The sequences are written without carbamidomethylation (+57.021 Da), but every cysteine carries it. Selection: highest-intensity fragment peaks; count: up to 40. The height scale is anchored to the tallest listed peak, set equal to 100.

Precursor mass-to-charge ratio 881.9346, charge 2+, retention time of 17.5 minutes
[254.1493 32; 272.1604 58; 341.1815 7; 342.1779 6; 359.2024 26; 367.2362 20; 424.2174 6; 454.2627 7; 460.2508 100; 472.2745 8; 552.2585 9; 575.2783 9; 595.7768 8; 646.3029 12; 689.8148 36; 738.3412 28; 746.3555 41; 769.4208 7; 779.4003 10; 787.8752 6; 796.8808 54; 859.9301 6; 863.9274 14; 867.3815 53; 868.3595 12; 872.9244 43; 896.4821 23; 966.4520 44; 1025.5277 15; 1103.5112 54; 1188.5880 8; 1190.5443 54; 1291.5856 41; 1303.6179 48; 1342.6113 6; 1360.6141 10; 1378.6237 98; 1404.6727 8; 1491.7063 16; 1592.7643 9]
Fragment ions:
| m/z | ion |
|---|---|
| 359.2024 | y3 +PSR |
| 460.2508 | y4 +T |
| 575.2783 | y5 +D |
| 738.3412 | y6 +Y |
| 867.3815 | y7 +E |
| 966.4520 | y8 +V |
| 1103.5112 | y9 +H |
| 552.2585 | y9^2+ |
| 1190.5443 | y10 +S |
| 595.7768 | y10^2+ |
| 1291.5856 | y11 +T |
| 646.3029 | y11^2+ |
| 1378.6237 | y12 +S |
| 689.8148 | y12^2+ |
| 1491.7063 | y13 +I |
| 746.3555 | y13^2+ |
| 1592.7643 | y14 +T |
| 796.8808 | y14^2+ |
| 272.1604 | b3 +GIT |
| 472.2745 | b5 +IS |
| 896.4821 | b9 |
| 1025.5277 | b10 +E |
| 1188.5880 | b11 +Y |
| 1303.6179 | b12 +D |
| 1404.6727 | b13 +T |
| 342.1779 | y3-NH3 |
| 1360.6141 | y12-H2O |
| 787.8752 | y14-H2O^2+ |
| 254.1493 | b3-H2O |
| 367.2362 | b4-H2O |
| 454.2627 | b5-H2O |
| 779.4003 | b8-H2O |
| 872.9244 | precursor-H2O^2+ |
Call: GITISTSHVEYDTPSR
Match confidence: 0.99
Competing matches: none
Modifications: none; Elemental formula: C75H119N21O28; Precursor error: +0.7 ppm; Cleavages seen: 12 of 15; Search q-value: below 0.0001; Precursor neutral mass: 1761.855 Da

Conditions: Protease used: trypsin. How were the spectra acquired? On Orbitrap Exploris 480, using HCD.